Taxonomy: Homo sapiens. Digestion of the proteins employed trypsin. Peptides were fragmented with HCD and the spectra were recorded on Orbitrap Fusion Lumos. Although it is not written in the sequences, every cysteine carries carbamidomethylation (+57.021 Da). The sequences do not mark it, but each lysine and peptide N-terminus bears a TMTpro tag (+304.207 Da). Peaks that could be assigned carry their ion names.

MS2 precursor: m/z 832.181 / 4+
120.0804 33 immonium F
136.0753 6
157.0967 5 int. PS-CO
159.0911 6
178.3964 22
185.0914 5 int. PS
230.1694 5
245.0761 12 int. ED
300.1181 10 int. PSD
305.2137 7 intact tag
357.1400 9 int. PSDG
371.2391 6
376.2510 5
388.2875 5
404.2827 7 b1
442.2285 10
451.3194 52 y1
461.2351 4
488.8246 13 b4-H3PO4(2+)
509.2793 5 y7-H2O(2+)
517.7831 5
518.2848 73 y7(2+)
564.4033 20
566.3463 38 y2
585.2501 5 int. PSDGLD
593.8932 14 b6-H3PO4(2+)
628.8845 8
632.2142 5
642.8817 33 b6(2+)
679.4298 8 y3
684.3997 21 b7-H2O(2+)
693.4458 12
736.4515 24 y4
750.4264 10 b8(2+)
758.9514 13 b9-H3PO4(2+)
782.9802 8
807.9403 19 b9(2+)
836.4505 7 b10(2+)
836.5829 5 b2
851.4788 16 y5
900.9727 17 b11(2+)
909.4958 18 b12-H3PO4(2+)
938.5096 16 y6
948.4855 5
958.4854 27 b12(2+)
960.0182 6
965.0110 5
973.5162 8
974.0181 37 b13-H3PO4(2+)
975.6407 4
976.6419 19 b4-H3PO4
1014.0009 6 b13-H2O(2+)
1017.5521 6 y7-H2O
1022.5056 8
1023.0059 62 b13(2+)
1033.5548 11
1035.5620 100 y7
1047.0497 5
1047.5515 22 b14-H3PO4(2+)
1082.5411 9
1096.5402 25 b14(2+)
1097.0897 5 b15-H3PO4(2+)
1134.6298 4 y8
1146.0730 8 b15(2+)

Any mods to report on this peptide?
Yes, modified as follows: phosphorylation on S4.

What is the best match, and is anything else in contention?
{"VKAS[Phospho]PITNDGEDEFVPSDGLDK": "99%"}

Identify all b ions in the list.
b1, b2, b6, b8, b9, b10, b11, b12, b13, b14 and b15.

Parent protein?
DNA topoisomerase 2-beta (TOP2B, Q02880), residues 1397 to 1418.